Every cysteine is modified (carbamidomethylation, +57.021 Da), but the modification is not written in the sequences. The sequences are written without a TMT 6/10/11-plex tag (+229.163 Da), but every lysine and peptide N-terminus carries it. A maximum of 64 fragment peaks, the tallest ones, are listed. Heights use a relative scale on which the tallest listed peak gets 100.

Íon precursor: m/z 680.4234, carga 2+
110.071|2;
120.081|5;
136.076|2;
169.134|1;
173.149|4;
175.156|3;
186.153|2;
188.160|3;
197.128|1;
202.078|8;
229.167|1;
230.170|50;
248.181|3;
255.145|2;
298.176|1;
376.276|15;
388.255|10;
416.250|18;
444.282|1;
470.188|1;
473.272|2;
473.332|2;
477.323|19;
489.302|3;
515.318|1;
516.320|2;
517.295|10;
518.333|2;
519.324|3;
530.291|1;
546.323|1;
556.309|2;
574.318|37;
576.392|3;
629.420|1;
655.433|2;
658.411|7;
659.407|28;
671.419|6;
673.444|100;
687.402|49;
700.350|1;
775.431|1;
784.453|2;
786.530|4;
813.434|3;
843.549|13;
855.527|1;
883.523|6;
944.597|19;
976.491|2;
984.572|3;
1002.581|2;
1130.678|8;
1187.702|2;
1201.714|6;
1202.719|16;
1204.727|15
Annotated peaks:
mz,ion
376.28,y1 +K
477.32,y2 +T
576.39,y3 +V
673.44,y4 +P
786.53,y5 +I
843.55,y6 +G
944.60,y7 +T
416.25,b1 +W
517.30,b2 +T
574.32,b3 +G
687.40,b4 +I
784.45,b5 +P
883.52,b6 +V
984.57,b7 +T
655.43,y4-H2O
556.31,b3-H2O
388.26,a1
489.30,a2
546.32,a3
659.41,a4
855.53,a6
671.42,parent-H2O 2+
169.13,int. PV-CO
197.13,int. PV
298.18,int. PVT
230.17,whole tag
First choice: WTGIPVTK (99%)
PTMs: only the fixed ones
Elemental formula: C59[13C]8H108N12[15N]2O15
Precursor neutral mass: 1358.832 Da
Stretches of unproven order: none

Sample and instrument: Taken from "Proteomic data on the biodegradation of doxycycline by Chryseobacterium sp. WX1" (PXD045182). Sample organism: Chryseobacterium sp. P567. A doxycycline-degrading bacterium, Chryseobacterium sp. WX1, was studied to understand the molecular basis of doxycycline degradation. Cells were grown in triplicate in degradation medium with or without doxycycline (50 mg/L) for 24 h, and proteomes were compared by TMT-labelled quantitative proteomics, with the pooled TMT sample fractionated into 14 runs. Recorded for this sample: strain: WX1; material: cells; time: 24 h; medium: doxycycline degradation medium. Proteins were subjected to digestion with trypsin. Fragment spectra were generated by HCD and measured on Orbitrap Exploris 480.